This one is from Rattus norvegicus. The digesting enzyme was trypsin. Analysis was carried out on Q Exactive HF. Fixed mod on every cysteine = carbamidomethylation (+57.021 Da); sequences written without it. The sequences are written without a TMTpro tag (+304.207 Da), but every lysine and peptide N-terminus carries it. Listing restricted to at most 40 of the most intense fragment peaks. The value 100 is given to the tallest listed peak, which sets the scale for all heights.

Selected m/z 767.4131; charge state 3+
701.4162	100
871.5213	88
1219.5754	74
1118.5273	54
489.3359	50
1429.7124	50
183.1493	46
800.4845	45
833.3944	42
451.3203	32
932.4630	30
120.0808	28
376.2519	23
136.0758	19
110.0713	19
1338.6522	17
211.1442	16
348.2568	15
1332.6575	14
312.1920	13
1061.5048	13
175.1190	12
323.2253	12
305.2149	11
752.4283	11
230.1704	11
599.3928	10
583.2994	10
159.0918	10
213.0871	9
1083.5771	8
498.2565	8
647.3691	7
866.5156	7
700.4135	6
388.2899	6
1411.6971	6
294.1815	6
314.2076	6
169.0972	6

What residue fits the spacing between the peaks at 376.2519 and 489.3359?
With a residue mass of 113.0841, leucine or isoleucine (L/I) matches the gap of 113.0840.

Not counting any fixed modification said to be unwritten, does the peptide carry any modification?
None to report.

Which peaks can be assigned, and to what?
175.12 = y1, 583.30 = y5, 833.39 = y7, 932.46 = y8, 1061.50 = y9, 1118.53 = y10, 1219.58 = y11, 1332.66 = y12, 1429.71 = y13, 376.25 = b1, 489.34 = b2, 701.42 = b4, 800.48 = b5, 871.52 = b6, 1411.70 = y13-H2O, 348.26 = a1, 169.10 = int(AP), 183.15 = int(LP-CO), 211.14 = int(LP), 213.09 = int(PD), 294.18 = int(PIT-H2O), 312.19 = int(PIT), 498.26 = int(PITGE), 120.08 = imm F, 136.08 = imm Y, 305.21 = cleaved tag

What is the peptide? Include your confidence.
- ALPDVAPITGEVYSGFGFR - 99%

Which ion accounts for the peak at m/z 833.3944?
That peak, m/z 833.3944, is y7: the last 7 residues (YSGFGFR), charge 1+.

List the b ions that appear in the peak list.
b1, b2, b4, b5 and b6.

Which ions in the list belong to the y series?
y1, y5, y7, y8, y9, y10, y11, y12 and y13.

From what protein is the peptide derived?
Laminin subunit alpha-5 (Lama5, F1MAN8), residues 3136 to 3154.